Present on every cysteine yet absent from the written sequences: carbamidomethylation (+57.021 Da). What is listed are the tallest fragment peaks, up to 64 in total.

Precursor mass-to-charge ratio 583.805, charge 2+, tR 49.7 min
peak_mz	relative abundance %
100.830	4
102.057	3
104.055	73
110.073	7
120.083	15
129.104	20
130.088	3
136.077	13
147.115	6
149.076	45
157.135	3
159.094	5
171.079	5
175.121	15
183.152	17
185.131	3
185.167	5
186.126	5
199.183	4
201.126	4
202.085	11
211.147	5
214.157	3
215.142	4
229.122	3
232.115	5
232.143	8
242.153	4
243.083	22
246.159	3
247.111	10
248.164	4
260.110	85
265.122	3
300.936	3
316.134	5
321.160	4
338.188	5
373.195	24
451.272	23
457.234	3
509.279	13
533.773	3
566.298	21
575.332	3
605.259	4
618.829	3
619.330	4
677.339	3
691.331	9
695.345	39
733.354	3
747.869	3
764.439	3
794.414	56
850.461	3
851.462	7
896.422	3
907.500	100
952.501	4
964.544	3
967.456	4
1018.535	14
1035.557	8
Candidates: {"MQLVEDLYR": "confident"}
Modified residues: none
Calculated monoisotopic mass: 1165.5801 Da
Matched intensity: 68%
Cleavages seen: 8 of 8
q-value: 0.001
Order taken from the database: none
Fragment ions: y7 = 907.500, b2 = 260.110, imm. M = 104.055, y6 = 794.414, y5 = 695.345, b3 = 373.195, y3 = 451.272, b2-NH3 = 243.083, y4 = 566.298, y1 = 175.121, y8-NH3 = 1018.535, y8-H2O++ = 509.279, imm. Y = 136.077, y8 = 1035.557, y2 = 338.188, a2 = 232.115, int(VE-CO) = 201.126, int(QL) = 242.153, y2-NH3 = 321.160, int(QL-CO) = 214.157, y5-H2O = 677.339, imm. E = 102.057, int(LVED) = 457.234, int(VE) = 229.122

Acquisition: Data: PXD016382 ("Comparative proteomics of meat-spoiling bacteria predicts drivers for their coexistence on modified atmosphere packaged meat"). Recorded for this sample: material: bacterial cells; medium: meat simulation medium; time: exponential growth phase. Peptides were generated by digestion with trypsin. Fragment spectra were generated by HCD and measured on Q Exactive HF-X.